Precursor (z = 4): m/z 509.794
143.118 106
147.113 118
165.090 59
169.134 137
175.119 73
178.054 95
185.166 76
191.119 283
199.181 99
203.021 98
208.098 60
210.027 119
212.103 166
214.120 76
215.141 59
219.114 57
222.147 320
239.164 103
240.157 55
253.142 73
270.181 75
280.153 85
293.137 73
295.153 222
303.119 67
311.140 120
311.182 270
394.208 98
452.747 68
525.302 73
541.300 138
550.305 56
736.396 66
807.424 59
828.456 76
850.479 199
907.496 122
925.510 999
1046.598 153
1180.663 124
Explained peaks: 147.113 y1; 191.119 a2; 219.114 b2; 270.181 internal IVG; 525.302 internal PNVTL; 541.300 y10++; 828.456 y7; 907.496 y8-H2O; 925.510 y8; 1180.663 y11
Proposed sequence: AFPNVTLIVGVPSDKITHK
Match confidence: 0.90
Modified residues: none | Protein: Choline-phosphate cytidylyltransferase (PCT1, P13259) | Organism: Saccharomyces cerevisiae | Neutral mass: 2035.147 Da | Order not fixed by the main ion series: A1-F2, P3-I8, G10-V11, S13-H18

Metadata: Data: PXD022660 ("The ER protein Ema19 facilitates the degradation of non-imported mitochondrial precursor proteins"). The study's record names Chlamydomonas reinhardtii and Saccharomyces cerevisiae. Experimental condition: material: cell lysate; medium: full medium with 2% glucose; extract: GFP-Trap co-immunoprecipitation, on-bead tryptic digest. enzyme=trypsin. MS/MS acquired on Q Exactive HF. Charge deconvolution was applied to those fragments whose charge was readable.